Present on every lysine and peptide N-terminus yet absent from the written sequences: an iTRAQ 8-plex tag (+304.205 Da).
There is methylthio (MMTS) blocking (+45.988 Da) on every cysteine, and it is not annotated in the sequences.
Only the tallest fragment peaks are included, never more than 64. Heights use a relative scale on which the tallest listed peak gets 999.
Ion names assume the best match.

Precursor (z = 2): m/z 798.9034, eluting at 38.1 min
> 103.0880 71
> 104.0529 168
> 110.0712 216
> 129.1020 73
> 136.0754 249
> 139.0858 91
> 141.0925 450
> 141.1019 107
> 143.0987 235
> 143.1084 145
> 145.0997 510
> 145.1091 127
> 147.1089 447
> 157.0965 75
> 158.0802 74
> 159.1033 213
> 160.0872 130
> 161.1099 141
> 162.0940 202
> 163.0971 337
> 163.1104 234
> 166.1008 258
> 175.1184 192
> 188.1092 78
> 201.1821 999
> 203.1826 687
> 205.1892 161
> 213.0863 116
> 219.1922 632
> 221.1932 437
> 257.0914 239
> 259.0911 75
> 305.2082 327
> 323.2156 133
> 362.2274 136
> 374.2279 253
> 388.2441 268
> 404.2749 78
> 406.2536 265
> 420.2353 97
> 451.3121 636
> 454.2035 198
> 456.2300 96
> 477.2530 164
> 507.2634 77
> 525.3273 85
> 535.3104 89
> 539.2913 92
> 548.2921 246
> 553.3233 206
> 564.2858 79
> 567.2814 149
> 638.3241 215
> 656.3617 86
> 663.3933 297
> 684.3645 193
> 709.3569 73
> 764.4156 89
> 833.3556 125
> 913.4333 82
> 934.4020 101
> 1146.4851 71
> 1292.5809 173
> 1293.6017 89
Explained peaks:
immonium M: 104.0529
whole tag: 305.2082
b1: 406.2536
y1: 451.3121
a2: 525.3273
b2-H2O: 535.3104
b2: 553.3233
a3: 656.3617
y3: 663.3933
b3: 684.3645
b4: 833.3556
y5: 913.4333
b5: 934.4020
b7: 1146.4851
Interpretation: TFMCTPDK (prob. 98%)
Mods: only the fixed ones
Mass error: -3.0 ppm
Share of listed intensity explained: 20%
Taxon: Trichinella pseudospiralis
Observed mass: 1595.792 Da
Residues whose order the peaks leave open: P6-D7

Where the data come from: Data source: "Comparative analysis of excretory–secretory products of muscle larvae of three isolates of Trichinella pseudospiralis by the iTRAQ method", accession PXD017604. Species sampled: Trichinella pseudospiralis. Recorded for this sample: material: excretory-secretory products of muscle larvae; time: muscle larva stage; isolates mixed: USA, Australia, Russia (2 channels each). Digestion enzyme: trypsin. Acquisition instrument: Q Exactive.